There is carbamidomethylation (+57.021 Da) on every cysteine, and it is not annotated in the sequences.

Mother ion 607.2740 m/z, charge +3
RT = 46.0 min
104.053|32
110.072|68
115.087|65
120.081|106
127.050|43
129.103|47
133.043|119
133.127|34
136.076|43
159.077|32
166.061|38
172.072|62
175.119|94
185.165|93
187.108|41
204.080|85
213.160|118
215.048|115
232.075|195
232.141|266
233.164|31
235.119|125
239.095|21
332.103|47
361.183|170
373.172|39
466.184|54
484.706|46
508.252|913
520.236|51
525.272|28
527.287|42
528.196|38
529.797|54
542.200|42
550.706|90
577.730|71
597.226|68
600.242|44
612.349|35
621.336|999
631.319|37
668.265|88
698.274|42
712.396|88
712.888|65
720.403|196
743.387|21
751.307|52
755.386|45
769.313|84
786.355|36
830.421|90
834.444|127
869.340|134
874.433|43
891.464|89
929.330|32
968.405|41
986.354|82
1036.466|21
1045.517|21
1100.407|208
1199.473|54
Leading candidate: ACPHMATCGNVLFEGR
Confidence: 99%
Other possibilities: -
Modified residues: only the fixed ones
Error: +2.1 ppm
Source protein: Cytosolic carboxypeptidase 1 (AGTPBP1, Q9UPW5)
Residues: 570-585
Taxon: Homo sapiens
Order not fixed by the main ion series: A1-C2, P3-H4
Matched peaks:
mz,ion
175.119,y1
232.141,y2
361.183,y3
508.252,y4
621.336,y5
720.403,y6
834.444,y7
891.464,y8
232.075,b2
466.184,b4
597.226,b5
668.265,b6
769.313,b7
1100.407,b10
550.706,b10++
1199.473,b11
600.242,b11++
786.355,y14-NH3++
751.307,b7-H2O
204.080,a2
172.072,int(GN)
185.165,int(VL-CO)
213.160,int(VL)
235.119,int(PH)
332.103,int(CGN)
698.274,int(PHMATC)
104.053,imm M
110.072,imm H
120.081,imm F
133.043,imm C(cam)

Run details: The sample material stems from Homo sapiens. Recorded for this sample: extract: whole proteome; method: triplex SILAC (light/medium/heavy), basic reversed-phase fractionation, Q Exactive; silac mix: light DMSO, medium lenalidomide 1 uM, heavy lenalidomide 10 uM; fraction: 06. Protein digestion was performed with trypsin. Precursors were fragmented using HCD.